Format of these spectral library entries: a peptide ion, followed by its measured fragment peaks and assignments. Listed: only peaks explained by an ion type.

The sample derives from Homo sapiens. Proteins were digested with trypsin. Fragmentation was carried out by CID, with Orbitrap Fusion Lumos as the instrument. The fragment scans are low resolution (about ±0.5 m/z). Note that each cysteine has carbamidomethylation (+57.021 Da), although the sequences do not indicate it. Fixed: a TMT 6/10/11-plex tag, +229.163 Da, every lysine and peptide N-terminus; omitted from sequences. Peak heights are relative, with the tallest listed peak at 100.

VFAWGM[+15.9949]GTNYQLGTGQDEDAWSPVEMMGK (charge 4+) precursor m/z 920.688
376.3; 18 "y1"
433.3; 73 "y2"
434.3; 12 "y2 13C"
510.9; 46 "y7²⁺"
547.4; 13 "b3"
564.3; 44 "y3"
686.9; 39 "b10²⁺"
695.4; 26 "y4"
733.5; 27 "b4"
790.5; 13 "b5"
804.9; 14 "y12²⁺"
807.6; 100 "b12²⁺"
824.5; 23 "y5"
825.4; 10 "y5 13C"
877.5; 12 "b14-H2O²⁺"
886.6; 22 "b14²⁺"
937.6; 15 "b6"
955.1; 35 "y15²⁺"
1020.6; 37 "y7"
1021.7; 29 "y7 13C"
1027.7; 10 "b17-H2O²⁺"
1034.1; 96 "y17²⁺"
1090.7; 22 "y18²⁺"
1107.6; 32 "y8"
1108.6; 11 "y8 13C"
1194.2; 29 "b20²⁺"
1287.4; 71 "b21²⁺"
1321.9; 35 "b22-H2O²⁺"
1330.8; 22 "b22²⁺"
1613.9; 14 "b12"
1614.8; 13 "b12 13C"
Probability: 99%

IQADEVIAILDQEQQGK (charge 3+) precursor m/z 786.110
376.3; 25 "y1"
433.3; 70 "y2"
434.3; 13 "y2 13C"
443.4; 7 "a2"
473.8; 5 "y6²⁺"
499.9; 26 "b7²⁺"
535.5; 85 "b8²⁺"
544.3; 5 "y3-NH3"
561.4; 35 "y3"
562.4; 9 "y3 13C"
579.0; 6 "y8-H2O²⁺"
587.8; 7 "y8²⁺"
592.1; 100 "b9²⁺"
644.4; 5 "y9²⁺"
648.5; 44 "b10²⁺"
672.3; 10 "y4-NH3"
689.5; 42 "y4"
690.4; 13 "y4 13C"
818.5; 23 "y5"
819.5; 11 "y5 13C"
825.7; 13 "b13-H2O²⁺"
834.7; 87 "b13²⁺"
885.5; 20 "b6"
886.5; 7 "b6 13C"
929.5; 6 "y6-NH3"
946.6; 9 "y6"
962.8; 83 "b15²⁺"
991.3; 60 "b16²⁺"
998.5; 26 "b7"
999.6; 17 "b7 13C"
1044.5; 15 "y7-NH3"
1061.5; 28 "y7"
1062.6; 16 "y7 13C"
1069.6; 32 "b8"
1070.7; 20 "b8 13C"
1174.6; 9 "y8"
1175.6; 5 "y8 13C"
1182.7; 49 "b9"
1183.7; 32 "b9 13C"
1295.8; 21 "b10"
1296.8; 16 "b10 13C"
1410.8; 6 "b11"
Probability: 99%

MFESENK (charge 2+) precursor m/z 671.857
333.2; 13 "a1"
361.2; 33 "b1"
376.3; 19 "y1"
473.4; 10 "y2-NH3"
480.4; 9 "a2"
490.3; 50 "y2"
508.3; 21 "b2"
609.4; 8 "a3"
619.3; 24 "b3-H2O or y3"
637.4; 67 "b3"
638.3; 8 "b3 13C"
663.3; 100 "prec-H2O²⁺"
688.5; 6 "y4-H2O"
706.4; 79 "y4"
724.4; 16 "b4"
817.4; 7 "y5-H2O"
825.4; 9 "a5"
835.4; 38 "y5"
853.4; 52 "b5"
967.5; 22 "b6"
968.4; 9 "b6 13C"
982.5; 85 "y6"
983.6; 8 "y6 13C"
Probability: 99%

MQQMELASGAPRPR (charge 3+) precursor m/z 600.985
272.2; 13 "y2"
361.2; 12 "b1"
463.0; 71 "y9²⁺"
525.4; 37 "y4"
526.3; 14 "y4 13C"
531.4; 9 "b7²⁺"
565.8; 14 "b8-H2O²⁺"
589.4; 12 "a3"
595.3; 47 "prec-H2O³⁺"
617.3; 52 "b3"
618.3; 13 "b3 13C"
636.4; 18 "y6-NH3"
637.4; 9 "y6-NH3 13C"
653.4; 20 "y6"
654.4; 9 "y6 13C"
656.9; 11 "y12²⁺"
721.0; 19 "y13²⁺"
723.4; 28 "y7-NH3"
740.4; 38 "y7"
741.5; 13 "y7 13C"
748.4; 34 "b4"
749.4; 13 "b4 13C"
811.5; 27 "y8"
812.6; 15 "y8 13C"
814.0; 25 "b13²⁺"
877.4; 100 "b5"
878.4; 52 "b5 13C"
924.5; 8 "y9"
990.5; 11 "b6"
Probability: 99%

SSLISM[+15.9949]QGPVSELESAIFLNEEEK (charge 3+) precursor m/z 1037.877
376.3; 16 "y1"
505.3; 11 "y2"
630.4; 41 "b4"
634.4; 14 "y3"
745.4; 14 "y4-H2O"
763.4; 29 "y4"
788.0; 17 "b13²⁺"
843.6; 12 "b14-H2O²⁺"
852.6; 24 "b14²⁺"
859.4; 11 "y5-H2O"
860.4; 16 "y5-NH3"
877.5; 93 "y5"
878.5; 30 "y5 13C"
922.7; 82 "b16-H2O²⁺"
931.7; 22 "b16²⁺"
972.6; 10 "y6-H2O"
973.5; 19 "y6-NH3"
988.2; 100 "b17²⁺"
990.5; 43 "y6"
991.5; 14 "y6 13C"
992.6; 19 "b7"
993.5; 10 "b7 13C"
1061.7; 43 "b18²⁺"
1118.4; 60 "b19²⁺"
1120.6; 18 "y7-NH3"
1121.6; 13 "y7-NH3 13C"
1137.6; 67 "y7"
1138.7; 39 "y7 13C"
1240.0; 47 "b21²⁺"
1245.7; 54 "b10"
1246.7; 20 "b10 13C"
1250.7; 18 "y8"
1251.7; 12 "y8 13C"
1369.1; 18 "b23²⁺"
1390.7; 17 "y10-H2O"
Probability: 99%

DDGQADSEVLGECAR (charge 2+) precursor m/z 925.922
345.2; 12 "b1"
460.2; 32 "b2"
575.3; 5 "y5-NH3"
592.3; 9 "y5"
617.3; 4 "a4"
628.3; 6 "b4-NH3"
645.3; 8 "b4"
705.3; 17 "y6"
716.3; 9 "b5"
804.4; 8 "y7"
805.5; 5 "y7 13C"
831.4; 100 "b6"
832.6; 11 "b6 13C"
917.2; 25 "prec-H2O²⁺"
1020.5; 86 "y9"
1021.5; 12 "y9 13C"
1047.5; 16 "b8"
1135.6; 12 "y10"
1146.5; 18 "b9"
1147.5; 5 "b9 13C"
1206.5; 7 "y11"
1259.6; 15 "b10"
1391.6; 48 "y13"
1392.7; 7 "y13 13C"
1445.7; 9 "b12"
1506.6; 11 "y14"
Probability: 99%